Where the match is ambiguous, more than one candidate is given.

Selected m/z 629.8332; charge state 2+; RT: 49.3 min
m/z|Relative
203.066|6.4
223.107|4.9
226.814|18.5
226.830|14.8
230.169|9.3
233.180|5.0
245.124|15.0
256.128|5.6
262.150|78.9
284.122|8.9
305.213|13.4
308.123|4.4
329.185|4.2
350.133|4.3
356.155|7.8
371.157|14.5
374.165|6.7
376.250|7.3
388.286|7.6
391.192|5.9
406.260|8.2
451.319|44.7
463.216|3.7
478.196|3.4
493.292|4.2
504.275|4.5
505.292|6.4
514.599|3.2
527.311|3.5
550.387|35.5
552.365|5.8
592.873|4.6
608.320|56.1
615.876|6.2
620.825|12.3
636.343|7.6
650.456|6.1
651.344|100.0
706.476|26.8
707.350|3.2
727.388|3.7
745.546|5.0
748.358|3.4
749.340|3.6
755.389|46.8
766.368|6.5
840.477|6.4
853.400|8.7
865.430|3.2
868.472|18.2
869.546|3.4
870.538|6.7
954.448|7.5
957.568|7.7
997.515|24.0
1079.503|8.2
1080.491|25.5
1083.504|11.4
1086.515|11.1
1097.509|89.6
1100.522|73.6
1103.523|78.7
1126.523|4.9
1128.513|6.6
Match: (+304.21)-TSDFIESR - high
Mods: a TMTpro tag on the N-terminus
Formula: C48[13C]7H88N12[15N]2O19
Error: -0.6 ppm
Share of listed intensity explained: 41%
Cleavages seen: 6 of 7
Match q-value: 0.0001
Measured neutral mass: 1257.652 Da
Marked peaks: y2-NH3+ at 245.124, y2+ at 262.150, whole tag at 305.213, SDF internal at 350.133, y3-NH3+ at 374.165, y3+ at 391.192, b1+ at 406.260, SDFI internal at 463.216, b2+ at 493.292, y4+ at 504.275, b3+ at 608.320, p-H2O++ at 620.825, y5+ at 651.344, a4+ at 727.388, y6-H2O+ at 748.358, y6-NH3+ at 749.340, b4+ at 755.389, y6+ at 766.368, a5+ at 840.477, y7+ at 853.400, b5+ at 868.472, b6+ at 997.515

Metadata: enzyme=trypsin. Which instrument? Orbitrap Fusion Lumos.